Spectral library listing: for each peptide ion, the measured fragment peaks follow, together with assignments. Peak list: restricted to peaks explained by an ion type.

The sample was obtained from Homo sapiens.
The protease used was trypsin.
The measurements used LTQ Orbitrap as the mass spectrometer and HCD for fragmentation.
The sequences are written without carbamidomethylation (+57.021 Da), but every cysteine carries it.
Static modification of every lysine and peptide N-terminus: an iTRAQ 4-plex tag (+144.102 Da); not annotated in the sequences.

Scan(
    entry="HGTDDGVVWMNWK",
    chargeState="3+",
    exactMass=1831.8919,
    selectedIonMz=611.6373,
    mz_values=[110.071, 145.109, 159.091, 170.096, 274.189, 282.167, 291.214, 422.226, 459.285, 460.266, 477.293, 555.263, 574.310, 591.336, 652.280, 670.290, 699.318, 705.350, 709.301, 722.377, 727.312, 798.385, 826.380, 908.455, 925.449],
    intensity_values=[3, 23, 46, 4, 4, 3, 100, 7, 3, 10, 95, 23, 20, 74, 4, 25, 3, 8, 3, 49, 52, 11, 35, 9, 11],
    assignment=["H immonium", "tag ion", "W immonium", "b2++", "y1-NH3", "b1", "y1", "b3-H2O", "y2-H2O", "y2-NH3", "y2", "b4", "y3-NH3", "y3", "b5-H2O", "b5", "a6", "y4-NH3", "b6-H2O", "y4", "b6", "a7", "b7", "y5", "b8"]
)
Match confidence: 99%

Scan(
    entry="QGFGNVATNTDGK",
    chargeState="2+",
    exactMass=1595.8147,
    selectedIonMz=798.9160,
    mz_values=[120.080, 145.109, 273.167, 291.215, 348.236, 445.253, 449.262, 463.263, 477.256, 648.322, 678.349, 719.394, 747.390, 779.398, 790.399],
    intensity_values=[6, 22, 7, 31, 100, 5, 15, 6, 11, 19, 6, 9, 14, 7, 9],
    assignment=["F immonium", "tag ion", "b1", "y1", "y2", "y3-H2O", "a3", "y3", "b3", "b5", "y5", "a6", "b6", "y6", "parent-NH3++"]
)
Match confidence: 99%

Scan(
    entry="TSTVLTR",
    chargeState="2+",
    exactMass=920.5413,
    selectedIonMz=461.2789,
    mz_values=[112.087, 158.092, 175.119, 259.140, 276.166, 372.224, 389.251, 416.229, 434.240, 452.274, 488.319, 505.313, 515.297, 533.309, 589.367, 646.393, 658.390, 676.399, 729.428],
    intensity_values=[7, 22, 37, 5, 5, 6, 19, 40, 9, 30, 20, 14, 24, 13, 21, 19, 8, 100, 5],
    assignment=["R-NH3 immonium", "y1-NH3", "y1", "y2-NH3", "y2", "y3-NH3", "y3", "b3-H2O", "b3", "parent-H2O++", "y4", "a4", "b4-H2O", "b4", "y5", "b5", "y6-H2O", "y6", "b6-H2O"]
)
Match confidence: 99%

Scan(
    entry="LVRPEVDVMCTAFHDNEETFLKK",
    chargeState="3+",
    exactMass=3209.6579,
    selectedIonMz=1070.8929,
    mz_values=[110.071, 120.081, 145.109, 253.092, 258.193, 285.134, 291.214, 462.809, 477.279, 485.367, 496.178, 496.336, 513.362, 526.815, 563.411, 592.334, 648.875, 672.351, 676.494, 706.387, 713.870, 739.455, 749.387, 749.887, 774.914, 823.560, 924.610, 953.555, 1183.655],
    intensity_values=[53, 27, 28, 13, 8, 26, 100, 7, 80, 12, 7, 30, 31, 29, 85, 22, 20, 25, 42, 12, 16, 20, 9, 15, 36, 11, 10, 25, 8],
    assignment=["H immonium", "F immonium", "tag ion", "HD internal", "b1", "FH internal", "y1", "y5++", "b7++", "a3", "HDNE internal", "b3-NH3", "b3", "b8++", "y2", "b9++", "y8++", "b10++", "y3", "y9++", "b11-H2O++", "b5", "b12-H2O++", "b12-H2O++ M+1", "y10++", "y4", "y5", "b7", "b9"]
)
Match confidence: 99%

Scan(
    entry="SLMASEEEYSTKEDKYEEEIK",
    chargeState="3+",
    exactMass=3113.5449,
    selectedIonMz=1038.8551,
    mz_values=[136.075, 204.147, 232.142, 274.190, 291.217, 317.231, 345.226, 404.301, 448.271, 476.267, 515.330, 533.341, 547.304, 613.849, 616.325, 644.369, 662.385, 745.368, 763.376, 791.424],
    intensity_values=[4, 4, 13, 5, 78, 3, 23, 100, 14, 24, 5, 6, 10, 12, 4, 3, 5, 3, 2, 3],
    assignment=["Y immonium", "a1", "b1", "y1-NH3", "y1", "a2", "b2", "y2", "a3", "b3", "y3-H2O", "y3", "b4", "y7++", "b5-H2O", "y4-H2O", "y4", "b6-H2O", "b6", "y5"]
)
Match confidence: 99%

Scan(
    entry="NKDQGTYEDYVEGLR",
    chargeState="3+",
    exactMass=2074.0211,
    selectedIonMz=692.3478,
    mz_values=[112.086, 136.075, 145.108, 158.091, 175.118, 259.152, 323.693, 345.224, 387.721, 416.232, 456.255, 457.751, 466.755, 474.266, 573.334, 612.807, 646.379, 670.322, 686.344, 736.396, 751.854, 851.423],
    intensity_values=[11, 59, 43, 15, 35, 10, 100, 34, 33, 38, 12, 89, 21, 28, 44, 36, 54, 51, 22, 96, 14, 31],
    assignment=["R-NH3 immonium", "Y immonium", "tag ion", "y1-NH3", "y1", "b1", "b3++", "y3", "b4++", "b5++", "y4-H2O", "b6-H2O++", "b6++", "y4", "y5", "b8++", "b3", "b9++", "parent-H2O+++", "y6", "b10++", "y7"]
)
Match confidence: 99%